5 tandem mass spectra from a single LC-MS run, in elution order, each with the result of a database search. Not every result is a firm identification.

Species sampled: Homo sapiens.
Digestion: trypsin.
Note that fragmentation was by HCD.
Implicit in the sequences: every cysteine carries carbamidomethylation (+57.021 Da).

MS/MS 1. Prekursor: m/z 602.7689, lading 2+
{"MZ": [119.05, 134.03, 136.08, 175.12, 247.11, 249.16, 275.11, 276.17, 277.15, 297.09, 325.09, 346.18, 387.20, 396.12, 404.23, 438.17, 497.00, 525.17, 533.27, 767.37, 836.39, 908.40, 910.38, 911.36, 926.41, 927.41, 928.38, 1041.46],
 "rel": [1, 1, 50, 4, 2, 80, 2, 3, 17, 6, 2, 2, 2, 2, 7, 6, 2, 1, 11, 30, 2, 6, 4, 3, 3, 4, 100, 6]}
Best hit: YICYAEQTR picked at isotope +1 (confidence 55%) or YICYAEQ[Deamidated]TR (confidence 35%)
Organism: Homo sapiens; Observed mass: 1203.523 Da (M+1 peak)
Identified fragments (first sequence): 928.38 = b7 | 249.16 = a2 | 136.08 = Y immonium | 767.37 = y6 | 277.15 = b2 | 533.27 = y4 | 404.23 = y3 | 910.38 = b7-18 | 175.12 = y1 | 276.17 = y2 | 911.36 = b7-17 | 387.20 = y3-17

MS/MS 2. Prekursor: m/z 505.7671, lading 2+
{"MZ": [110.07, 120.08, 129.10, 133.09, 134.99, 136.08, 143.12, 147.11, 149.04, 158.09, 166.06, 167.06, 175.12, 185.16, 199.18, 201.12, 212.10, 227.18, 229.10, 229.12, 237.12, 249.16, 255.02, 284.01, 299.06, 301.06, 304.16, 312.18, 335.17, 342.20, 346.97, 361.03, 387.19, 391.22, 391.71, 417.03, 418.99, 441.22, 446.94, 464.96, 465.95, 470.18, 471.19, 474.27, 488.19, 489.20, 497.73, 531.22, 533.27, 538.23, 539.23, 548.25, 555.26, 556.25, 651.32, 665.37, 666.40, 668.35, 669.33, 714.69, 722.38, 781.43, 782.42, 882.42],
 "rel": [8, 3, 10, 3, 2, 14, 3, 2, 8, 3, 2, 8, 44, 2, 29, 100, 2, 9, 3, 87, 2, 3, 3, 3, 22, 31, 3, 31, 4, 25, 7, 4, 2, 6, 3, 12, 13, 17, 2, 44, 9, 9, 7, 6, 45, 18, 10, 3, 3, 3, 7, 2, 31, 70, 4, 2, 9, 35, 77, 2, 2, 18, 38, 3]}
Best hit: DLLIN[Deamidated]EHR (confidence 99%)
Share of listed intensity explained: 56%; Organism: Homo sapiens; Observed mass: 1009.520 Da
Identified fragments: 201.12 = a2 | 229.12 = b2 | 669.33 = y5 | 556.25 = y4 | 175.12 = y1 | 782.42 = y6 | 312.18 = y2 | 199.18 = internal LL-28 | 342.20 = b3 | 441.22 = y3 | 227.18 = internal LL | 110.07 = H immonium | 539.23 = y4-17 | 335.17 = y5^2+ | 651.32 = y5-18 | 391.71 = y6^2+ | 158.09 = y1-17 | 538.23 = y4-18

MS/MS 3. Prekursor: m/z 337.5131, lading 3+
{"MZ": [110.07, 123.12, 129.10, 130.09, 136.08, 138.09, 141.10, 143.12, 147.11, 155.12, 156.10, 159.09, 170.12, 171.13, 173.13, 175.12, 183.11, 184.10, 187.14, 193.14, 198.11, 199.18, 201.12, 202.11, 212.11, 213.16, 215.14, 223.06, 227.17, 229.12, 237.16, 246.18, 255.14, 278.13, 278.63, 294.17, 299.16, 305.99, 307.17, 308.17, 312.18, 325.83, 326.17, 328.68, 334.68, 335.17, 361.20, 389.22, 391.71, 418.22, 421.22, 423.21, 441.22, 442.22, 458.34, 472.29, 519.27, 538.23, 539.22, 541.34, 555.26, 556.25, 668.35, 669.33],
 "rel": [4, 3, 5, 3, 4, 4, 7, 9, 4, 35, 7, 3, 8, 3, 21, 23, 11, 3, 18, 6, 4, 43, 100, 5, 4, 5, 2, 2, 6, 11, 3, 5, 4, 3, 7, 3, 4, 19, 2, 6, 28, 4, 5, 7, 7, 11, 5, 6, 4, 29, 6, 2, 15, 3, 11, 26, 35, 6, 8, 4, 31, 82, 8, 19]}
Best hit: DLLIN[Deamidated]EHR (confidence 99%)
Share of listed intensity explained: 49%; Organism: Homo sapiens; Observed mass: 1009.517 Da
Identified fragments: 201.12 = a2 | 556.25 = y4 | 199.18 = internal LL-28 | 312.18 = y2 | 175.12 = y1 | 669.33 = y5 | 441.22 = y3 | 335.17 = y5^2+ | 229.12 = b2 | 539.22 = y4-17 | 278.63 = y4^2+ | 227.17 = internal LL | 538.23 = y4-18 | 326.17 = y5-18^2+ | 110.07 = H immonium | 391.71 = y6^2+ | 212.11 = y3-18^2+ | 294.17 = y2-18 | 423.21 = y3-18

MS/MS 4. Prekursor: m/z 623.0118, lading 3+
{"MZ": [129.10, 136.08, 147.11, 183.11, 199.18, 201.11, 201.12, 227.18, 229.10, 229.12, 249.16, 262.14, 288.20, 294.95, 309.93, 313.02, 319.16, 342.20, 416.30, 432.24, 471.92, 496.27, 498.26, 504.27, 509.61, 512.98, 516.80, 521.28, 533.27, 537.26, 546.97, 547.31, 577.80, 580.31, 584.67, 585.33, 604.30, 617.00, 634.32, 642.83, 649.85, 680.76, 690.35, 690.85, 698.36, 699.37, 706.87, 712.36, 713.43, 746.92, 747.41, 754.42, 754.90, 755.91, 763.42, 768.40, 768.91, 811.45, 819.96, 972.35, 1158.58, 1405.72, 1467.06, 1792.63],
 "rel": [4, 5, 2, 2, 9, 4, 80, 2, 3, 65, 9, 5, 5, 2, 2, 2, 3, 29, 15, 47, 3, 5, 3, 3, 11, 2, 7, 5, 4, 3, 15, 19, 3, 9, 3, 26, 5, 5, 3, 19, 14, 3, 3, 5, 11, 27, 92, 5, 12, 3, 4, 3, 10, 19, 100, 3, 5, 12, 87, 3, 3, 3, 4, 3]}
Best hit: DLLINEHRYPAEIRK (confidence 99%)
Share of listed intensity explained: 72%; Organism: Homo sapiens; Observed mass: 1866.014 Da
Identified fragments: 763.42 = y12^2+ | 706.87 = y11^2+ | 819.96 = y13^2+ | 201.12 = a2 | 229.12 = b2 | 342.20 = b3 | 585.33 = y9^2+ | 547.31 = y13^3+ iso1 | 416.30 = y3 | 546.97 = y13^3+ | 649.85 = y10^2+ | 811.45 = y13-17^2+ | 713.43 = y6 | 698.36 = b6 | 754.90 = y12-17^2+ | 199.18 = internal LL-28 | 516.80 = y8^2+ | 496.27 = b8^2+ | 617.00 = precursor-18^3+ | 136.08 = Y immonium | 129.10 = y1-18 | 754.42 = y12-18^2+ | 577.80 = b9^2+ | 584.67 = y14^3+ | 227.18 = internal LL | 147.11 = y1

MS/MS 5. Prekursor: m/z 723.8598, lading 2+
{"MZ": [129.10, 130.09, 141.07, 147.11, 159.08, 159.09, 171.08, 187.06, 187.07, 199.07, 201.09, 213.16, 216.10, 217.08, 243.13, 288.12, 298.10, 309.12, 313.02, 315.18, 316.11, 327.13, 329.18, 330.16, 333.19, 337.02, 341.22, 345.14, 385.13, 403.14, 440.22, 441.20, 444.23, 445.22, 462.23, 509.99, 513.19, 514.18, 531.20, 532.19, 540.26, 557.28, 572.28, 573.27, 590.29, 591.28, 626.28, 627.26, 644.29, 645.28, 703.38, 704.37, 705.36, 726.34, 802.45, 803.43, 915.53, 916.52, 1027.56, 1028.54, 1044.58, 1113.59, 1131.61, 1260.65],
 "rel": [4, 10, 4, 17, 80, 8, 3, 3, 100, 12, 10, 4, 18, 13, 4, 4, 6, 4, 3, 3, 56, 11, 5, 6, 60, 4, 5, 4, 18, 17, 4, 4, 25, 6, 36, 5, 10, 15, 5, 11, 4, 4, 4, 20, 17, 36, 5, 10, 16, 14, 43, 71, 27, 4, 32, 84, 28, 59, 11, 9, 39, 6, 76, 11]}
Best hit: DAESQLVLQ[Deamidated]EWK (confidence 98%)
Share of listed intensity explained: 80%; Organism: Homo sapiens; Observed mass: 1445.705 Da
Identified fragments: 187.07 = b2 | 803.43 = y6 | 159.08 = a2 | 1131.61 = y9 | 704.37 = y5 | 333.19 = y2 | 916.52 = y7 | 316.11 = b3 | 1044.58 = y8 | 591.28 = y4 | 462.23 = y3 | 444.23 = y3-18 | 573.27 = y4-18 | 385.13 = b4-18 | 216.10 = internal SQ | 147.11 = y1 | 403.14 = b4 | 644.29 = b6 | 514.18 = b5-17 | 217.08 = internal ES | 199.07 = internal ES-18 | 1260.65 = y10 | 327.13 = internal ESQ-18 | 513.19 = b5-18 | 201.09 = internal AE | 627.26 = b6-17 | 130.09 = y1-17 | 159.09 = W immonium | 298.10 = b3-18 | 1113.59 = y9-18 | 329.18 = internal SQL | 531.20 = b5 | 626.28 = b6-18 | 341.22 = internal QLV | 288.12 = a3 | 129.10 = y1-18 | 213.16 = internal LV | 345.14 = internal ESQ | 726.34 = b7-17 | 243.13 = internal LQ[Deamidated] | 315.18 = y2-18